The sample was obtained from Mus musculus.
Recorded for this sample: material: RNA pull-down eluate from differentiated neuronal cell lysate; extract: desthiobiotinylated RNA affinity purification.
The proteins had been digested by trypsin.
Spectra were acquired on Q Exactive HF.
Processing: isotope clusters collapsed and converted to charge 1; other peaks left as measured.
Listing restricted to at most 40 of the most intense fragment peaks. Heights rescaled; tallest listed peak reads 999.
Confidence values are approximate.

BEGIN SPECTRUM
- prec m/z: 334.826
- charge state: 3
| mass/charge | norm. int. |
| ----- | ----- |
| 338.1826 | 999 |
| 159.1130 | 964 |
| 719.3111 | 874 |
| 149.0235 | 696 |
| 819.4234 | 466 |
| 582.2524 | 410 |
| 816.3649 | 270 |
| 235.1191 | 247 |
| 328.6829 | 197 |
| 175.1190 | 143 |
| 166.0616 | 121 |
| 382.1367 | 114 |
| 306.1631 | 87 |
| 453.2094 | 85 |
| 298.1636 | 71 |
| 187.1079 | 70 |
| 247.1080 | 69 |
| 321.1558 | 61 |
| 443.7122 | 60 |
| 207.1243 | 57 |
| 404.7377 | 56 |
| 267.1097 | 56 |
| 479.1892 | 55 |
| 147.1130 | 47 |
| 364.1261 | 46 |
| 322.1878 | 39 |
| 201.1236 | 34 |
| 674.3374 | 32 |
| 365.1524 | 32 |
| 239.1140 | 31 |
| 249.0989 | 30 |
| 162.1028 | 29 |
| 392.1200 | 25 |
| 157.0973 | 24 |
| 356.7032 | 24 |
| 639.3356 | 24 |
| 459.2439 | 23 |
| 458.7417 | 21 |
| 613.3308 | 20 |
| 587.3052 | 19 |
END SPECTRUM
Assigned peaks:
175.1190 → y_1
338.1826 → y_2
453.2094 → y_3
582.2524 → y_4
719.3111 → y_5
816.3649 → y_6
187.1079 → b_2
321.1558 → y_2-NH3
159.1130 → a_2
207.1243 → int. PH-CO
235.1191 → int. PH
239.1140 → int. HE-CO
249.0989 → int. HE-H2O
267.1097 → int. HE
364.1261 → int. HED-H2O
382.1367 → int. HED
479.1892 → int. PHED
Likeliest peptide: SVPHEDYR, 0.99
Modified residues: none
Elemental formula: C43H63N13O15
Backbone bonds with an ion: 6 of 7
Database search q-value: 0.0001
Organism: Mus musculus
Order taken from the database: S1-V2